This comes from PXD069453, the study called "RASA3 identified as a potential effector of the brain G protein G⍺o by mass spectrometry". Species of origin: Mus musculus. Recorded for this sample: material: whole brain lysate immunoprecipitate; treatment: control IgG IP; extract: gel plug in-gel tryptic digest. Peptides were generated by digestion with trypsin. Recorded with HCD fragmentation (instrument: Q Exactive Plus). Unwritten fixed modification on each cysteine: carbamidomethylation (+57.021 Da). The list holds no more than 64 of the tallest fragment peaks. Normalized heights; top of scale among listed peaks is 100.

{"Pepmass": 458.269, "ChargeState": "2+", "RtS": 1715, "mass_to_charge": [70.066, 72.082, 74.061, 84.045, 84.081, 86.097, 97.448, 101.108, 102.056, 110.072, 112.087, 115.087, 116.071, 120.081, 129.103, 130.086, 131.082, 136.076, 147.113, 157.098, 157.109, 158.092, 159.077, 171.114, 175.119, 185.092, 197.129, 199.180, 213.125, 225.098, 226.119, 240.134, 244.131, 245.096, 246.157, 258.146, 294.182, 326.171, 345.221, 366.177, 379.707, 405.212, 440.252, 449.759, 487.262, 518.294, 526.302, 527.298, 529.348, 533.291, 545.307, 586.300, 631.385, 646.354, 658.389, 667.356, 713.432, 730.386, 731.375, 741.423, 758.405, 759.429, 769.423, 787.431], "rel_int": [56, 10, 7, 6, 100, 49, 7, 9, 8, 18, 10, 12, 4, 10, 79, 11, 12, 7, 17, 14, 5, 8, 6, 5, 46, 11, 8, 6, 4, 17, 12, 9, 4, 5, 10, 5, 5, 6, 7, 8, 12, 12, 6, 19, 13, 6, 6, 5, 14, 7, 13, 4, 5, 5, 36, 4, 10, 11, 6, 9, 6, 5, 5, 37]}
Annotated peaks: V immonium at 72.082 | E-H2O immonium at 84.045 | K-NH3 immonium at 84.081 | L/I immonium at 86.097 | a1 at 101.108 | E immonium at 102.056 | R-NH3 immonium at 112.087 | y1-H2O at 157.109 | y1-NH3 at 158.092 | y1 at 175.119 | b2-H2O at 240.134 | y2 at 246.157 | b2 at 258.146 | y3 at 345.221 | p-NH3^2 at 449.759 | y5 at 529.348 | y6 at 658.389 | b7 at 741.423 | y7-H2O at 769.423 | y7 at 787.431
Best match: KQ(deam)EALVAR, secure
PTMs: deamidation on Q2 | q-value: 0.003 | From protein: Spectrin alpha chain, non-erythrocytic 1 (Sptan1, P16546) | Position in protein: 758-765 | Stretches of unproven order: A4-L5